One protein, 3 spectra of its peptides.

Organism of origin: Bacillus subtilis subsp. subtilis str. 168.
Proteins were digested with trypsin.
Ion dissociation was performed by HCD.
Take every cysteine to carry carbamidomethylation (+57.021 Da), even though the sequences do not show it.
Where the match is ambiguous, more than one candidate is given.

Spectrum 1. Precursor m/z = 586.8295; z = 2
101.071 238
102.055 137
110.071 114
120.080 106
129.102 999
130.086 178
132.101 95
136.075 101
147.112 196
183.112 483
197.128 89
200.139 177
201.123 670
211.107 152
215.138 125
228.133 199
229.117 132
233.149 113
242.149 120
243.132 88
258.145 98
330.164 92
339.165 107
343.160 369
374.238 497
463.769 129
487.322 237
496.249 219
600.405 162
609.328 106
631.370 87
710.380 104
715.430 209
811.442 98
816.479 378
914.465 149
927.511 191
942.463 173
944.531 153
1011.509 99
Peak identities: {"147.112": "y1", "374.238": "y4", "487.322": "y5", "600.405": "y6", "715.430": "y7", "816.479": "y8", "944.531": "y9", "229.117": "b2", "129.102": "y1-H2O", "130.086": "y1-NH3", "927.511": "y9-NH3", "463.769": "y9-H2O++", "211.107": "b2-H2O", "339.165": "b3-H2O", "102.055": "a1", "201.123": "a2", "200.139": "internal VQ-CO", "228.133": "internal VQ", "330.164": "internal TDL", "101.071": "imm. Q"}
Rank 1: EVQTDLIGGIK
Estimated probability: 99%

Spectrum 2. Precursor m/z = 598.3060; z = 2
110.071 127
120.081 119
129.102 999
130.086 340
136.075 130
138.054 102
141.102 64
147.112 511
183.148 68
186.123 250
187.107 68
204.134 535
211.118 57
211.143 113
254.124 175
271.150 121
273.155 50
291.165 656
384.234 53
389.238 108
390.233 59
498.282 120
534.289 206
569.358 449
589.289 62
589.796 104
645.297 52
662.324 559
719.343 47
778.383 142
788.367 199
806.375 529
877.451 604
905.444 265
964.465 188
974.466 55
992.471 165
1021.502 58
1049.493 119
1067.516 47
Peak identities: {"147.112": "y1", "204.134": "y2", "291.165": "y3", "390.233": "y4", "534.289": "y6", "271.150": "b2", "384.234": "b3", "662.324": "b5", "719.343": "b6", "806.375": "b7", "905.444": "b8", "992.471": "b9", "1049.493": "b10", "129.102": "y1-H2O", "130.086": "y1-NH3", "186.123": "y2-H2O", "187.107": "y2-NH3", "273.155": "y3-H2O", "254.124": "b2-NH3", "645.297": "b5-NH3", "788.367": "b7-H2O", "974.466": "b9-H2O", "778.383": "a7", "877.451": "a8", "1021.502": "a10", "589.796": "precursor-NH3++", "136.075": "imm. Y"}
Rank 1: NRIYDGSVSGK
Estimated probability: 99%

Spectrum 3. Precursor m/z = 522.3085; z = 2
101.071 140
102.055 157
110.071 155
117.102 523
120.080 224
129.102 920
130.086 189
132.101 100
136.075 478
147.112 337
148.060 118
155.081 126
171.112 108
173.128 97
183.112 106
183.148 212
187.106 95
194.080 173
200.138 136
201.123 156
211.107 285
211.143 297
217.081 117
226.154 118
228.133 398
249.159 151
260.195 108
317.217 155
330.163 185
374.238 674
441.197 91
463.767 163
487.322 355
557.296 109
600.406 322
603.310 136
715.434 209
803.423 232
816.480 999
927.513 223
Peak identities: {"147.112": "y1", "260.195": "y2", "317.217": "y3", "374.238": "y4", "487.322": "y5", "600.406": "y6", "715.434": "y7", "816.480": "y8", "228.133": "b2", "557.296": "b5", "129.102": "y1-H2O", "130.086": "y1-NH3", "927.513": "y9-NH3", "463.767": "y9-H2O++", "211.107": "b2-NH3", "200.138": "a2", "171.112": "internal IG", "217.081": "internal TD", "330.163": "internal TDL", "101.071": "imm. Q"}
Rank 1: VQTDLIGGIK
Estimated probability: 99%

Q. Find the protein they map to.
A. ATP synthase subunit delta (atpH, P37811).

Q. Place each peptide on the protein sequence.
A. EVQTDLIGGIK (143-153), VQTDLIGGIK (144-153), NRIYDGSVSGK (158-168).

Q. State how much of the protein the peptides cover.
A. Coverage = 22/181 residues = 12%.